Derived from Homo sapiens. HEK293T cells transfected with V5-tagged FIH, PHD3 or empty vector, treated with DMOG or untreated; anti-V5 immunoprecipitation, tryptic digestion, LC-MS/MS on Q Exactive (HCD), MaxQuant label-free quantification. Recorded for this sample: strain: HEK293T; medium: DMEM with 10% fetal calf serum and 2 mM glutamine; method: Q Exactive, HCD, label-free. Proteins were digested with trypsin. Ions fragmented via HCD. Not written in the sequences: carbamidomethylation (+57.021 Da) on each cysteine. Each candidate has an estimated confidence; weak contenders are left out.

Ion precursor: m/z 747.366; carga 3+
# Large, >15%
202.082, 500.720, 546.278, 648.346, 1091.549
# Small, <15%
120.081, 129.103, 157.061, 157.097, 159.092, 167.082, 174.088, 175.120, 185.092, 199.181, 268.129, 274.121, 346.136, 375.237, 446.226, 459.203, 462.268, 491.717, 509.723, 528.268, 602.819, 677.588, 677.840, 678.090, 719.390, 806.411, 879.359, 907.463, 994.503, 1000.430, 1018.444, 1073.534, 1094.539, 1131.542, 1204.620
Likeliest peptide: NSGSSSSLNTTLPSTSAWSSIR
ID confidence: 99%
Formula: C92H150N28O37
Calculated mass: 2239.0717 Da
Backbone bonds with an ion: 12 of 21
Source protein: Trinucleotide repeat-containing gene 6A protein (TNRC6A, Q8NDV7)
Organism: Homo sapiens
Order not fixed by the main ion series: N1-S2, G3-S4, S5-T11, S20-I21
Marked peaks: 157.097 = int. PS-CO, 159.092 = Imm-W, 167.082 = int. PS-H2O, 174.088 = a_2, 175.120 = y_1, 185.092 = int. PS, 202.082 = b_2, 274.121 = int. WS, 346.136 = b_4, 375.237 = y_3, 462.268 = y_4, 546.278 = y_10²⁺, 602.819 = y_11²⁺, 648.346 = y_5, 719.390 = y_6, 806.411 = y_7, 907.463 = y_8, 994.503 = y_9, 1018.444 = b_11-H2O, 1073.534 = y_10-H2O, 1091.549 = y_10, 1131.542 = b_12-H2O, 1204.620 = y_11